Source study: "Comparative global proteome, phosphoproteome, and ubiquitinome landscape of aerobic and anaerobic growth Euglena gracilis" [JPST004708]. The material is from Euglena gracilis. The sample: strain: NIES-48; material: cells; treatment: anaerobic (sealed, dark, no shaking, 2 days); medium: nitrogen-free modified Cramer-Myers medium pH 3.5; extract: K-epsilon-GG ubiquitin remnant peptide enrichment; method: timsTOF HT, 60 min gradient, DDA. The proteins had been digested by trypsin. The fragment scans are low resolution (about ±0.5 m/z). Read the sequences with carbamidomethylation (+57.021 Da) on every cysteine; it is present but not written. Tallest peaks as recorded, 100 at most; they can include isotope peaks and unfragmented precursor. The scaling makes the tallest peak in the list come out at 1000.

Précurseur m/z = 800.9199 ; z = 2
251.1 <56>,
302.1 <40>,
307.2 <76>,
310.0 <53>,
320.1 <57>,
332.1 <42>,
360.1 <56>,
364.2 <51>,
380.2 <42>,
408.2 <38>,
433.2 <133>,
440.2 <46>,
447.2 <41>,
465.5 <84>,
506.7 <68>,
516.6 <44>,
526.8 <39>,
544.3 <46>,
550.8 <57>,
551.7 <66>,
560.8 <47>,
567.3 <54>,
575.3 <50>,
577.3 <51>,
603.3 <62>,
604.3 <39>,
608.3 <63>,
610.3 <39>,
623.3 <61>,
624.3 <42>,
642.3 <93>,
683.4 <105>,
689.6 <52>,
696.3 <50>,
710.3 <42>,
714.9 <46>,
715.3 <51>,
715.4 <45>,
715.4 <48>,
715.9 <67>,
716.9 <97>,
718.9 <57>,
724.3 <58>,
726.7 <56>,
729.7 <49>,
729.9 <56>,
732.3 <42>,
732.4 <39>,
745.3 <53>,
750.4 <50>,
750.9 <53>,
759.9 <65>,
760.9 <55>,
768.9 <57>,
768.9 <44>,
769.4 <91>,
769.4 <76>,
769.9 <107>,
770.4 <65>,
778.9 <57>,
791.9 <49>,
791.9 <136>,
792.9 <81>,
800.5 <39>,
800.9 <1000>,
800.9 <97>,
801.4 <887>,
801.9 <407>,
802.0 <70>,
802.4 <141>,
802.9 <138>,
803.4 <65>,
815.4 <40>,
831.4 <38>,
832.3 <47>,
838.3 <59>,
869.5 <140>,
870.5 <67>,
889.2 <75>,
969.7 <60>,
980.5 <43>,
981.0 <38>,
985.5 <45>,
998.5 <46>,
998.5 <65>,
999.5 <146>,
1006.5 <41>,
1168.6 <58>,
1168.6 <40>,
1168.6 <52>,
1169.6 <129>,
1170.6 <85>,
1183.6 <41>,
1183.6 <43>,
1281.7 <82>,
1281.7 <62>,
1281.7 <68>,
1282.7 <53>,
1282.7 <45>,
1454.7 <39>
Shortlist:
* TAM[Oxidation]LGLEVQSHITGK	50%
* TAM[Oxidation]LGLEVQSHLTGK	50%
The sequence fits with Ile and with Leu.
Explained peaks for the leading candidate: 302.1 is b3-18; 320.1 is b3; 433.2 is b4; 603.3 is b6; 642.3 is y6; 714.9 is y13^2+; 732.3 is b7; 750.4 is y14^2+; 770.4 is y7; 791.9 is p-18^2+; 831.4 is b8; 869.5 is y8; 870.5 is y8 iso1; 980.5 is y9-18; 998.5 is y9; 1168.6 is y11; 1183.6 is b11; 1281.7 is y12; 1454.7 is b14